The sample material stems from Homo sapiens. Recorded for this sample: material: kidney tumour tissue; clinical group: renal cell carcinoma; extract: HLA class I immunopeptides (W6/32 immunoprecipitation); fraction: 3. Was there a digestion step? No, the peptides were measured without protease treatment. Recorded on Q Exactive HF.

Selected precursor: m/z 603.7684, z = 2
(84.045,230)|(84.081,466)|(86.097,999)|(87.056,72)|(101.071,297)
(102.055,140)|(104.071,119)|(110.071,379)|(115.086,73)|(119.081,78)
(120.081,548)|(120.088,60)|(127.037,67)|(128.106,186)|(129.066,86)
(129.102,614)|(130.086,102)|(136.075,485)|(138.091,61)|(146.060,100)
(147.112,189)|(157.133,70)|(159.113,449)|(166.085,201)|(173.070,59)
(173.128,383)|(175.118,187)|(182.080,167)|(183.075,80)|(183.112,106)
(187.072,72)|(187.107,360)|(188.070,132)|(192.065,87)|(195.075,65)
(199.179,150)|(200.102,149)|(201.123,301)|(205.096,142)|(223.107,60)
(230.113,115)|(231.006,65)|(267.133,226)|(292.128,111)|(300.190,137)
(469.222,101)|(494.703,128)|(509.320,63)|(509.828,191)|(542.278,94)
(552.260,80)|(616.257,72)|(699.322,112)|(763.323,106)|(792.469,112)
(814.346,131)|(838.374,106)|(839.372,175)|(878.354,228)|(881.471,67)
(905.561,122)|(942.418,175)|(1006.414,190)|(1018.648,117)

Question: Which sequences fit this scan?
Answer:
  VTQDFM[+15.9949]MYR	0.90
  VTQDFMM[+15.9949]YR	0.10
The doubt is over which residue is modified.

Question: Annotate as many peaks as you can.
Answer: 84.05 immonium Q-NH3, 101.07 immonium Q, 120.08 immonium F, 136.08 immonium Y, 173.13 a_2, 175.12 y_1, 183.11 b_2-H2O, 201.12 b_2, 469.22 y_3, 494.70 y_7-H2O++, 552.26 y_4-CH4SO, 616.26 y_4, 699.32 y_5-CH4SO, 763.32 y_5, 814.35 y_6-CH4SO, 878.35 y_6, 942.42 y_7-CH4SO, 1006.41 y_7